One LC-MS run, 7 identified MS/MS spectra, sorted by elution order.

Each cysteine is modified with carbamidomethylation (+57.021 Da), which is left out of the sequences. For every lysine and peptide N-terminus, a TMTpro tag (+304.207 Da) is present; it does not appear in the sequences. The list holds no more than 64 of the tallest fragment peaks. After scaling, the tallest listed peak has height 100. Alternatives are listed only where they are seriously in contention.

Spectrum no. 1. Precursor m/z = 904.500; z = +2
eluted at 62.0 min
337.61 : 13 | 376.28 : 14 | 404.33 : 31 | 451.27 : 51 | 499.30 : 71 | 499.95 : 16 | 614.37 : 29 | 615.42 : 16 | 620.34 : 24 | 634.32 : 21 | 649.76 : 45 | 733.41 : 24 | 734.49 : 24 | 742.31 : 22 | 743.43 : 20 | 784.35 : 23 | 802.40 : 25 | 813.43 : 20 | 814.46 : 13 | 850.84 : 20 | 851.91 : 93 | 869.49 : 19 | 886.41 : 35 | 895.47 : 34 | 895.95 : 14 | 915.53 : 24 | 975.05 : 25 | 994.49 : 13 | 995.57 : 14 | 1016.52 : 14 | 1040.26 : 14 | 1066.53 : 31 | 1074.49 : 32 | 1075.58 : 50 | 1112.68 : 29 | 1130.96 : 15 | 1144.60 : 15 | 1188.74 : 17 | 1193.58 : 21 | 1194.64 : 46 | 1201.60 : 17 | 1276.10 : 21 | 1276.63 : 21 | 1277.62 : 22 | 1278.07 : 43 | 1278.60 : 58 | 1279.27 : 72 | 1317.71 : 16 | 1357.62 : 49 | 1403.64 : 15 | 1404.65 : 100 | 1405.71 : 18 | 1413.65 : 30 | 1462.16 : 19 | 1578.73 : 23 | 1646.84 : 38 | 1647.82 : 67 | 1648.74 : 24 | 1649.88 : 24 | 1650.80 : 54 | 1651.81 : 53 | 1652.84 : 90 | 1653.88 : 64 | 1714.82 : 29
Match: VSEICTAQ[Deamidated]YK [strong, 85%]
Peak labels: 451.27 (y1); 614.37 (y2); 743.43 (y3); 814.46 (y4); 915.53 (y5); 1075.58 (y6); 1188.74 (y7); 1317.71 (y8); 1404.65 (y9); 404.33 (b1); 620.34 (b3); 733.41 (b4); 994.49 (b6); 1194.64 (b8); 1357.62 (b9); 376.28 (a1); 895.47 (parent-H2O++); 1405.71 (y9 M+1)

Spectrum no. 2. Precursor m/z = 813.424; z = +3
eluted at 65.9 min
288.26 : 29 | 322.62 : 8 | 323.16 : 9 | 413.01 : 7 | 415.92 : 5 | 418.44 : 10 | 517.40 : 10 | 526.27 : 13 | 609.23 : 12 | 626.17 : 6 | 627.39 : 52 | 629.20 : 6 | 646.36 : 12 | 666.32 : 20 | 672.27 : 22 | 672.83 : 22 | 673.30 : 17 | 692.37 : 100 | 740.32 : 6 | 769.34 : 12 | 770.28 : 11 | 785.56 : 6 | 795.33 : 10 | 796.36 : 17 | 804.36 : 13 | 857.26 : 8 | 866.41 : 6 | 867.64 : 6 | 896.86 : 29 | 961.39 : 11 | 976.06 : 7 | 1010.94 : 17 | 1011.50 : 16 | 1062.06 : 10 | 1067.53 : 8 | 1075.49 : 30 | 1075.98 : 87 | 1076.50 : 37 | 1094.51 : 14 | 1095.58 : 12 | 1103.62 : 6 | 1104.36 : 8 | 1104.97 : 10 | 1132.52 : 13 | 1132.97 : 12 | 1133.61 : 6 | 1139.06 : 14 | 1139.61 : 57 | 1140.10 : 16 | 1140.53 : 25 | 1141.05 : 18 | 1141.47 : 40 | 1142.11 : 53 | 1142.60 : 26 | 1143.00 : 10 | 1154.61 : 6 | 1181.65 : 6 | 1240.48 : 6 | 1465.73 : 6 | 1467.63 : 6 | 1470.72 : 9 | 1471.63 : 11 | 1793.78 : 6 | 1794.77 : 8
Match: LVEGYVESPEAEADRAEIR at M+1 [very strong, 99%]
Peak labels: 288.26 (y2); 322.62 (y5++); 415.92 (y7++); 629.20 (y11++); 672.83 (y12++); 896.86 (y16++); 961.39 (y17++); 418.44 (b1); 517.40 (b2); 646.36 (b3); 866.41 (b5); 1094.51 (b7); 1181.65 (b8); 740.32 (b11++); 804.36 (b12++); 1793.78 (b14); 1011.50 (b16++); 1075.98 (b17++); 1132.52 (b18++); 627.39 (y5-NH3); 1076.50 (b7-H2O); 795.33 (b12-H2O++); 1794.77 (b14 M+1)

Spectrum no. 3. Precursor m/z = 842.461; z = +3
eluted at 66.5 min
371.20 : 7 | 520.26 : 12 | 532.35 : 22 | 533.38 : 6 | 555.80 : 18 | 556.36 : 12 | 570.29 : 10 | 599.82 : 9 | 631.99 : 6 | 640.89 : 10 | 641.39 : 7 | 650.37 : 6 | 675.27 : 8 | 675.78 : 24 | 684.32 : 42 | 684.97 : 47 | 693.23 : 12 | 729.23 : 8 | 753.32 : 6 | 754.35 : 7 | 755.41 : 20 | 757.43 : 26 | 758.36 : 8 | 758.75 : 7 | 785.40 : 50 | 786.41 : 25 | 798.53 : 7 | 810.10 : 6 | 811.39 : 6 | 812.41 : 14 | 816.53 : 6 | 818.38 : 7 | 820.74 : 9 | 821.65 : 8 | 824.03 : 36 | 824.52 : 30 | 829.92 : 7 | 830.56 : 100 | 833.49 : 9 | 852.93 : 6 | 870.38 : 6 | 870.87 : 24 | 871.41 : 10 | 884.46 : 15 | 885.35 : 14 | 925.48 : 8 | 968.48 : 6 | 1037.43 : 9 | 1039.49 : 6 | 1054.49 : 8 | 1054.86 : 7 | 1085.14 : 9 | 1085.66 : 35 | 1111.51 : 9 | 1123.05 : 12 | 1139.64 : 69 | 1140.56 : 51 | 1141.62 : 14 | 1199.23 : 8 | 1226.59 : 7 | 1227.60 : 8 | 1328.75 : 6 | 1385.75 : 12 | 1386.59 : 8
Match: QVPQPAGGASTSPSAVPVLTAER at M+1 [strong, 90%]
Peak labels: 785.40 (y7); 1139.64 (y11); 570.29 (y11++); 1226.59 (y12); 532.35 (b2); 757.43 (b4); 925.48 (b6); 1039.49 (b8); 520.26 (b8++); 555.80 (b9++); 1385.75 (b12); 693.23 (b12++); 870.87 (b16++); 968.48 (b18++); 1111.51 (b21++); 640.89 (b11-H2O++); 684.32 (b12-H2O++); 884.46 (y8 or y19++); 533.38 (b2 M+1); 758.36 (b4 M+1); 786.41 (y7 M+1); 1140.56 (y11 M+1); 1386.59 (b12 M+1)

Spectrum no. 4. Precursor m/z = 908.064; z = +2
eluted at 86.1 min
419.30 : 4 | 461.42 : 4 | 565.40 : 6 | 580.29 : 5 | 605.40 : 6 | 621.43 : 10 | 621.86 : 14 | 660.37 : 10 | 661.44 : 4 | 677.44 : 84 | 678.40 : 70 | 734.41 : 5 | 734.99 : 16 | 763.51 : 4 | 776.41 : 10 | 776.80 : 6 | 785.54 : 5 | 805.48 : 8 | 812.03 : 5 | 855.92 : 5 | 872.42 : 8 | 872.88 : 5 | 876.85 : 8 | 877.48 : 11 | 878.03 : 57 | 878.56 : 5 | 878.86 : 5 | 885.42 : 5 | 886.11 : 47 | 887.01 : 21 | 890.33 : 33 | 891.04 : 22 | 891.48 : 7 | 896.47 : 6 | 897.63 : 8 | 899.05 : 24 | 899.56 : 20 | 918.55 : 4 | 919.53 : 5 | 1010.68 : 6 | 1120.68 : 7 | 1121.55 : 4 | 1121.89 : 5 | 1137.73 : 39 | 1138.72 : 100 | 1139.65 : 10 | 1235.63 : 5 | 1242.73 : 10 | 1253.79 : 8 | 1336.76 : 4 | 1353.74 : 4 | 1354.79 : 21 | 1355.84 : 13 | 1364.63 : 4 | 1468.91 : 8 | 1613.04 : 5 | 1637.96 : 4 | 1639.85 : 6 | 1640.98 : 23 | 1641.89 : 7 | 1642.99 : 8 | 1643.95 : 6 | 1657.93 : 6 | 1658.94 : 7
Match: RTDQ[Deamidated]LPIILLTAR [strong, 85%]; else RTDQLPIILLTAR at M+1 [very weak, 5%]
Peak labels, taking the likeliest candidate: 896.47 (y8); 1138.72 (y10); 1253.79 (y11); 1354.79 (y12); 461.42 (b1); 677.44 (b3); 919.53 (b5); 1242.73 (b8); 621.86 (b8++); 1355.84 (b9); 1468.91 (b10); 734.99 (b10++); 1640.98 (b12); 1120.68 (y10-H2O); 1336.76 (y12-H2O); 660.37 (b3-NH3); 1613.04 (a12); 899.05 (parent-H2O++); 661.44 (b3-NH3 M+1); 1121.55 (y10-H2O M+1); 1139.65 (y10 M+1); 1641.89 (b12 M+1)

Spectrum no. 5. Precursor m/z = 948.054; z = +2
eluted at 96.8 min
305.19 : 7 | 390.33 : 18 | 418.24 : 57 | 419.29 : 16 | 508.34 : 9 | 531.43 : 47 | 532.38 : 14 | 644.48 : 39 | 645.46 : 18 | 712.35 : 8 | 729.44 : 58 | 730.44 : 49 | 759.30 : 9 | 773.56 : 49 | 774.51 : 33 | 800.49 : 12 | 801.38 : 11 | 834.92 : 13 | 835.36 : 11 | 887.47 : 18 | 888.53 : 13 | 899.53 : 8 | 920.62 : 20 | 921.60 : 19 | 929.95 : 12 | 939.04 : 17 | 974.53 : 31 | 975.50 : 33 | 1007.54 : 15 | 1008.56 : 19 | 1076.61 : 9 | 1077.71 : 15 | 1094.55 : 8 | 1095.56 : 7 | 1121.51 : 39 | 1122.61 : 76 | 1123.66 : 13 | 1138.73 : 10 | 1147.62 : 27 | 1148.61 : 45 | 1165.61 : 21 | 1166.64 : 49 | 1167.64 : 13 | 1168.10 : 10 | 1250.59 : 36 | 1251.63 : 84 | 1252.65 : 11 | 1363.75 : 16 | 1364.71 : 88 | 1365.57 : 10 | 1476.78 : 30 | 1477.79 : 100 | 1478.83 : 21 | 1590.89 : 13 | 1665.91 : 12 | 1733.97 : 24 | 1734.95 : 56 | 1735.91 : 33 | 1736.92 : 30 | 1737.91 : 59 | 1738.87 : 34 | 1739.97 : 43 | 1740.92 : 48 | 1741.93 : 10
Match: LLLEFSSAPGTVLSR at M+1 [very strong, 99%]
Peak labels: 729.44 (y7); 800.49 (y8); 887.47 (y9); 974.53 (y10); 1121.51 (y11); 1250.59 (y12); 1363.75 (y13); 1476.78 (y14); 418.24 (b1); 531.43 (b2); 644.48 (b3); 773.56 (b4); 920.62 (b5); 1007.54 (b6); 1094.55 (b7); 1165.61 (b8); 712.35 (y7-NH3); 1076.61 (b7-H2O); 1147.62 (b8-H2O); 390.33 (a1); 419.29 (b1 M+1); 532.38 (b2 M+1); 645.46 (b3 M+1); 888.53 (y9 M+1); 1095.56 (b7 M+1)

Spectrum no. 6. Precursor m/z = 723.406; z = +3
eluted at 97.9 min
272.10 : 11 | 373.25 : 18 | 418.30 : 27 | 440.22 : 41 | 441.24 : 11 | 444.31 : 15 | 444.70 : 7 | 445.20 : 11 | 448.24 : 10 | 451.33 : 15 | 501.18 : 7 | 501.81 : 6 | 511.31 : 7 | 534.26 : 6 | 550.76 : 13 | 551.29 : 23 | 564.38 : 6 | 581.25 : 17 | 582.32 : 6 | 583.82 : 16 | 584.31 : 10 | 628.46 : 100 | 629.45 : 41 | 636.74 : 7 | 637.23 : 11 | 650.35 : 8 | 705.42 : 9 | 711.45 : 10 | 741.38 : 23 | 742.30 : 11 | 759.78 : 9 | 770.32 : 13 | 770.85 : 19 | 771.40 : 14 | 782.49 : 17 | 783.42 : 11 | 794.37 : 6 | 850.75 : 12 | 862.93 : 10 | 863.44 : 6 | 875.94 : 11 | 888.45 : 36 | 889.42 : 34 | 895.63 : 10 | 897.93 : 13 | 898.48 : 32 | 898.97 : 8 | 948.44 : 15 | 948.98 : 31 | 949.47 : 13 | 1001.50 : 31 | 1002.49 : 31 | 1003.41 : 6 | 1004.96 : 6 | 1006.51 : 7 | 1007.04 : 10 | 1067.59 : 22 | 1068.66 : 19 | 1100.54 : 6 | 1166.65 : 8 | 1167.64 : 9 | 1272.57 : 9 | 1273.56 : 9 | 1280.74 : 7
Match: LPLPGLGDVLFCHATPR at M+1 [very strong, 99%]
Peak labels: 272.10 (y2); 373.25 (y3); 444.31 (y4); 581.25 (y5); 741.38 (y6); 888.45 (y7); 444.70 (y7++); 1001.50 (y8); 501.18 (y8++); 1100.54 (y9); 551.29 (y9++); 1272.57 (y11); 637.23 (y11++); 770.85 (y14++); 875.94 (y16++); 418.30 (b1); 628.46 (b3); 782.49 (b5); 895.63 (b6); 1067.59 (b8); 534.26 (b8++); 1166.65 (b9); 583.82 (b9++); 862.93 (b13++); 898.48 (b14++); 948.98 (b15++); 564.38 (y5-NH3); 582.32 (y5 M+1); 629.45 (b3 M+1); 742.30 (y6 M+1); 783.42 (b5 M+1); 1273.56 (y11 M+1)

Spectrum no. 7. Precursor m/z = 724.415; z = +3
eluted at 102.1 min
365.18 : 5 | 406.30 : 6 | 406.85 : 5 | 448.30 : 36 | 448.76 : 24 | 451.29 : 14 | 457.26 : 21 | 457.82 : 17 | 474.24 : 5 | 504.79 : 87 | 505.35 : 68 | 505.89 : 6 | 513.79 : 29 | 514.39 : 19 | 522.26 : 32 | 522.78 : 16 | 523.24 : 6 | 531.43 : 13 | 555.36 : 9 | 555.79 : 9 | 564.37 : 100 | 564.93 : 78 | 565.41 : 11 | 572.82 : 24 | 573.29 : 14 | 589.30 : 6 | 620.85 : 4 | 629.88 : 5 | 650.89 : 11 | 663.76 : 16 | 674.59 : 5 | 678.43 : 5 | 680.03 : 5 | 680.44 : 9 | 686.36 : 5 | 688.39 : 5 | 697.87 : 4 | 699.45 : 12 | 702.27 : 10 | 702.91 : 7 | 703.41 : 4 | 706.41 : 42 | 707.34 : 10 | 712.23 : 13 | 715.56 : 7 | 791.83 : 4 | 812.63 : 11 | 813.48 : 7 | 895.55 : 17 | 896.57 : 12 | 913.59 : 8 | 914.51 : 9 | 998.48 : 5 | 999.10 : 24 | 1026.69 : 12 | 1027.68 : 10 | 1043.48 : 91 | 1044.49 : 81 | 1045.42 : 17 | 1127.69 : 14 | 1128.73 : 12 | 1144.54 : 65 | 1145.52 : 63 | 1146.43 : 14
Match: LLPALTITPDELDEGLR at M+1 [very strong, 99%]
Peak labels: 474.24 (y4); 589.30 (y5); 702.27 (y6); 1043.48 (y9); 522.26 (y9++); 1144.54 (y10); 572.82 (y10++); 680.03 (y12++); 531.43 (b2); 699.45 (b4); 812.63 (b5); 1026.69 (b7); 1127.69 (b8); 564.37 (b8++); 895.55 (b6-H2O); 555.36 (b8-H2O++); 457.26 (y4-NH3 or b6++); 913.59 (b6 or b14++); 896.57 (b6-H2O M+1); 1027.68 (b7 M+1); 1128.73 (b8 M+1)

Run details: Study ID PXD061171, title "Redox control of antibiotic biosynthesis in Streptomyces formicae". Species: Streptomyces formicae. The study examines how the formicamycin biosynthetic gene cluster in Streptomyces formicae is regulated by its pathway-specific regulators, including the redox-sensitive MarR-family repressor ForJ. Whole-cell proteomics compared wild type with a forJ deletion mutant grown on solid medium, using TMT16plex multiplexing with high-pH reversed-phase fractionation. Sample details: material: whole-cell biomass; medium: SFM agar; time: 5 days growth. Enzyme: trypsin. Data were collected with CID fragmentation on Orbitrap Eclipse. Low-resolution MS/MS; allow 0.5 m/z on fragment masses.